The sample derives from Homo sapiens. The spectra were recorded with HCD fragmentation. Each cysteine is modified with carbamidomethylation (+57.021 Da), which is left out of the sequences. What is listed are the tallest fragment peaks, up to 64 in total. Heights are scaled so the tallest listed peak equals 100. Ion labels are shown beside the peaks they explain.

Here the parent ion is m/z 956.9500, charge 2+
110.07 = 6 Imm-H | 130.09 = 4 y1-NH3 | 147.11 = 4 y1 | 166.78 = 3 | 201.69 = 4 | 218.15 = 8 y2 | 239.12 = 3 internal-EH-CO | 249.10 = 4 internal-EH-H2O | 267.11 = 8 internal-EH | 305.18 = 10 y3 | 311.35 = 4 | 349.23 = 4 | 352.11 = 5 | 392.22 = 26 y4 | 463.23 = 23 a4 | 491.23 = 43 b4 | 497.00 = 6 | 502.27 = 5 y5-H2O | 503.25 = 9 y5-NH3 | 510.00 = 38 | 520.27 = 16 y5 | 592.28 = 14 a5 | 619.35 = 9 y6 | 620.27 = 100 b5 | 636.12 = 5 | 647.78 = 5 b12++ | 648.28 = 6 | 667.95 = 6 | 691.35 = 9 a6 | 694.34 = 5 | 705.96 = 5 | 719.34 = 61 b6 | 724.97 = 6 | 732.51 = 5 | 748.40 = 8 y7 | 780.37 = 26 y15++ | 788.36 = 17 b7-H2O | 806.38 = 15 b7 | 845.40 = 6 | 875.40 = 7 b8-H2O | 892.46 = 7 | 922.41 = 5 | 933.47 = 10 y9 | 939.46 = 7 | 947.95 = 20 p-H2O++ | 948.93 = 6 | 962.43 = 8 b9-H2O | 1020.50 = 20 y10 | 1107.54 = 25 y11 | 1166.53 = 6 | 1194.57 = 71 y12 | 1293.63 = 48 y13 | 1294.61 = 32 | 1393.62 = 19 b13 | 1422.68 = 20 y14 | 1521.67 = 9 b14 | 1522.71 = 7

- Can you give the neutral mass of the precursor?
  The neutral mass is 1911.885 Da, from (m/z − 1.00728) × 2.

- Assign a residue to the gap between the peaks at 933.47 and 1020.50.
  Subtraction gives 87.03, which matches the residue mass of serine (S) (87.03).

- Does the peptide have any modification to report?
  Yep: cyclisation to pyroglutamate on the N-terminus.

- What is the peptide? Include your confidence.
  1) (-17.03)-QIEHEVSSSGQEVQSSAK 90%

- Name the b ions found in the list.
  b4, b5, b6, b7, b12, b13 and b14.

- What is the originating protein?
  Keratin, type I cytoskeletal 9 (KRT9, P35527), residues 351 to 368.